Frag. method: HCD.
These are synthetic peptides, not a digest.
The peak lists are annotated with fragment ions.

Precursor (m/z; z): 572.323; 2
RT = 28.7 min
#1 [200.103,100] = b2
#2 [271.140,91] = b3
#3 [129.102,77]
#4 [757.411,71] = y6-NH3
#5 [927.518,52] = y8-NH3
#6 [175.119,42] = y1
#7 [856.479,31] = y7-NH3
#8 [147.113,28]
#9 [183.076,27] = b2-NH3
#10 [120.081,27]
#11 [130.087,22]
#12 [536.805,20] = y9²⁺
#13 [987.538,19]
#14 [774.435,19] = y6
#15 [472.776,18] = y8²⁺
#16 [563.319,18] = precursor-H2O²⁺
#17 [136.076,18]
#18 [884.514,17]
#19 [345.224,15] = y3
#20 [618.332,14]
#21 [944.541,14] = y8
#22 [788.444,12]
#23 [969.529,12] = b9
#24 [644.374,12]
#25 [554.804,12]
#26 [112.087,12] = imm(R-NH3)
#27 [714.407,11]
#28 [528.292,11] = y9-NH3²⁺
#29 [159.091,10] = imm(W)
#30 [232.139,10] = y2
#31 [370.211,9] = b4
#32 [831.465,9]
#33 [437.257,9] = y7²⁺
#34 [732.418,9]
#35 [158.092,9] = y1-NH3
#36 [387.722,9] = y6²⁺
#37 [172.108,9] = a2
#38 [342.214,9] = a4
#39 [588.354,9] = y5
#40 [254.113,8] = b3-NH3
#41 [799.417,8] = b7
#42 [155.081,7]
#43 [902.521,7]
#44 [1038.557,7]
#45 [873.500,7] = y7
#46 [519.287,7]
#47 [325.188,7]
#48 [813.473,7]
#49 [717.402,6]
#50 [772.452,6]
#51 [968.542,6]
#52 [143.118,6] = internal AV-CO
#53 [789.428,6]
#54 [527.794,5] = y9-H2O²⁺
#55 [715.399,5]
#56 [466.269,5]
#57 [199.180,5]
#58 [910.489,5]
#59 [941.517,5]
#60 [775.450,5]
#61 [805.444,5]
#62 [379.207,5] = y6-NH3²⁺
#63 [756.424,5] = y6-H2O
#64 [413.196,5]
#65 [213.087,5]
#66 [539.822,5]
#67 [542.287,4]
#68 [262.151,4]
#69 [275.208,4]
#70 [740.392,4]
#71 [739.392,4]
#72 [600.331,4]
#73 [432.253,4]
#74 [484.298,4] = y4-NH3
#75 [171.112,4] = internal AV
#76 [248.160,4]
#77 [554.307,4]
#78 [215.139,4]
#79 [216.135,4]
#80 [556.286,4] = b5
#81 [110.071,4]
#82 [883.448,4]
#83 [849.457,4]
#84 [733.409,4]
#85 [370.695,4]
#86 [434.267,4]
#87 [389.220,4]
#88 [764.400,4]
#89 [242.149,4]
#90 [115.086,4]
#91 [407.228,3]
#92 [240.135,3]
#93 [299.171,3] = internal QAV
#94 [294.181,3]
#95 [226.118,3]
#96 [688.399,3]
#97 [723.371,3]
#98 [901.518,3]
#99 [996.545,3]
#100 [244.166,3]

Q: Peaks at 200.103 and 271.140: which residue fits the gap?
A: The peaks are 71.037 apart, matching alanine (A) with residue mass 71.037.

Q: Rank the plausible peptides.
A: AQAVWSRLGR
Confidence: secure, 99%

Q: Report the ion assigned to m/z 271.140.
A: The ion at m/z 271.140 is b3, corresponding to the first 3 residues (AQA), charge 1+.